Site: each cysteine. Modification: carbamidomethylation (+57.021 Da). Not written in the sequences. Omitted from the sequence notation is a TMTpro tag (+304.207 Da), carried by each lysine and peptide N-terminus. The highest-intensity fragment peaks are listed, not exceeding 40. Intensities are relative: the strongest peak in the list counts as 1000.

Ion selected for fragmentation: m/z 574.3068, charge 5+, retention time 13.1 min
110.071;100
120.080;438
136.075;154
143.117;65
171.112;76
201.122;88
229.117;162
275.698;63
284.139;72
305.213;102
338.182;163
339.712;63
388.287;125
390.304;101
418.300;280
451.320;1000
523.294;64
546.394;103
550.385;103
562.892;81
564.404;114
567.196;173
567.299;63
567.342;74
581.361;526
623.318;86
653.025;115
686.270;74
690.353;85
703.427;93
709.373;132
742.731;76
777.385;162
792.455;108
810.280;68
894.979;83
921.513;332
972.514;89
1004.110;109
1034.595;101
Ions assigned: 110.07 (imm H); 120.08 (imm F); 136.08 (imm Y); 143.12 (int GI-CO); 171.11 (int GI); 201.12 (int VE-CO); 229.12 (int VE); 275.70 (y2++); 284.14 (int PW); 305.21 (whole tag); 390.30 (a1); 418.30 (b1); 451.32 (y1); 550.39 (y2); 567.20 (int PGHCD); 581.36 (b2); 623.32 (y8-H2O++); 921.51 (b5); 972.51 (y5); 1034.60 (b6)
Sequence: LYPWGIVEVENPGHCDFVK [0.90]
Theoretical neutral mass: 2866.4973 Da; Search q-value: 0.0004; Protein: Septin-4 (SEPTIN4, O43236); Neutral mass: 2866.498 Da; Order not fixed by the main ion series: P3-G5, V7-H14, C15-F17

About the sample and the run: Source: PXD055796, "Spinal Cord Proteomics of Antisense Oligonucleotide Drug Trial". Origin (species): Homo sapiens. Sample conditions: run type: fraction series; material: spinal cord tissue; extract: high-pH reversed-phase peptide fraction; fraction: 05. Cleaved with trypsin. The measurements used Orbitrap Astral as the mass spectrometer and HCD for fragmentation.